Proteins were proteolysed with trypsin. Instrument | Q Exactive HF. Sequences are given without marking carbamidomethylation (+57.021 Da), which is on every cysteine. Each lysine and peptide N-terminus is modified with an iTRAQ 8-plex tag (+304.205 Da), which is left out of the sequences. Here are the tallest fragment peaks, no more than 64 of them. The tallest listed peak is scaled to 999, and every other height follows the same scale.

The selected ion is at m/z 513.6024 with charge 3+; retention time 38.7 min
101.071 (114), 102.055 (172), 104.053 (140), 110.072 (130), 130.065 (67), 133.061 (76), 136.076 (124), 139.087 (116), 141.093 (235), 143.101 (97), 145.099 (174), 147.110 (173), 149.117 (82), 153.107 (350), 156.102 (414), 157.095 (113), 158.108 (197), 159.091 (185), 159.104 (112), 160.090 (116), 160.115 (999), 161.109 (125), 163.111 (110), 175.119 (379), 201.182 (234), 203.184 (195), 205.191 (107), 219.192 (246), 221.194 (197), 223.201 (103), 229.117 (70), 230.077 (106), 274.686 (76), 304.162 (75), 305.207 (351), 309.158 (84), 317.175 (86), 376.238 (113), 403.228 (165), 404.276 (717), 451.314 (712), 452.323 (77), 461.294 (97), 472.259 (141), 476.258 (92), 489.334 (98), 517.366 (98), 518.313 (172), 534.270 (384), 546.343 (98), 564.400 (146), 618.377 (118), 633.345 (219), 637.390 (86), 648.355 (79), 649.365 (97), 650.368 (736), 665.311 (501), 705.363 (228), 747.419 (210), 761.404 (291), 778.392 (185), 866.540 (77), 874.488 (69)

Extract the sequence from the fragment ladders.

The precursor m/z of 513.6024 at charge 3+ translates to a neutral mass of 1537.785 Da.

y ladder from the C-terminus, baseline water + proton = 19.018:
y1 175.119: +156.101 = R
y2 304.162: +129.043 = E
y3 403.228: +99.066 = V
y4 534.270: +131.042 = M
y5 665.311: +131.041 = M
y6 778.392: +113.081 = L/I
How far from the last y ion to MH+? 760.40 = unidentified residues

b ions read from the N-terminal end; the starting point is a proton (1.007):
b1 404.276: +403.269 = V with the terminal +304.21
b3 633.345: +229.069 = maybe D + N; order not shown
b4 761.404: +128.059 = Q
b5 874.488: +113.084 = L/I

Together the steps give V{229.069}QLMMVER, with each open stretch written as its mass. Leu and Ile weigh the same, so both are written L.

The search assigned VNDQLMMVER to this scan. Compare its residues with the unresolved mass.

ND weighs 229.070, for the gap of 229.069.
Calculated mass 1537.790 Da; observed 1537.785 Da.

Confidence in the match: 99%
Assignments: {"imm. Q": 101.071, "imm. E": 102.055, "imm. M": 104.053, "y1": 175.119, "y2": 304.162, "y3": 403.228, "b1": 404.276, "y4": 534.270, "b3": 633.345, "y5": 665.311, "b4": 761.404, "y6": 778.392, "b5": 874.488}